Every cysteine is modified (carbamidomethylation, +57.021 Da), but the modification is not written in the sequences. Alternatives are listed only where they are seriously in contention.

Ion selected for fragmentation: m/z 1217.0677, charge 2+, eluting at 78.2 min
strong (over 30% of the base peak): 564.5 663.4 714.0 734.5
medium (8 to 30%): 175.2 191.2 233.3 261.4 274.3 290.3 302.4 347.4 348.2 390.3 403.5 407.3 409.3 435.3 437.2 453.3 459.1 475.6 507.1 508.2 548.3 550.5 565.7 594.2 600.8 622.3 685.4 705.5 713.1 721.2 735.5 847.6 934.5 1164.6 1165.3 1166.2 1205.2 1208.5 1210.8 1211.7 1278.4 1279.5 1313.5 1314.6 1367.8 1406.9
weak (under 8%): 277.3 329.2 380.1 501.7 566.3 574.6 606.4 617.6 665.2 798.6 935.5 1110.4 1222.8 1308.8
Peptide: FIECYIAEQN(deam)MVSIAVGCATR (prob. 0.60); or FIECYIAEQ(deam)NMVSIAVGCATR (prob. 0.30)
The fragments leave the site open.
From protein: Transketolase (Tkt, P40142)
Position in protein: 359-379
Protein's organism: Mus musculus
Labelled peaks for the first candidate: 175.2 y1 | 347.4 y3 | 507.1 y4 | 564.5 y5 | 663.4 y6 | 734.5 y7 | 847.6 y8 | 934.5 y9 | 1164.6 y11 | 261.4 b2 | 390.3 b3 | 550.5 b4 | 329.2 y3-H2O | 233.3 a2 | 685.4 a5 | 798.6 a6 | 1208.5 prec-H2O²⁺ | 735.5 y7 M+1 | 935.5 y9 M+1

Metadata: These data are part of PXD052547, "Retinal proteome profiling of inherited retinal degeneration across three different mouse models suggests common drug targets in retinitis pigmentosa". The sample was obtained from Mus musculus. The sample: material: retina; genotype: RhoP23H/WT heterozygous; health: retinitis pigmentosa model (autosomal dominant). The digestion used trypsin. Tandem mass spectra were obtained on Orbitrap Fusion Lumos by means of HCD fragmentation. Fragments were measured at unit resolution, so match them within 0.5 m/z.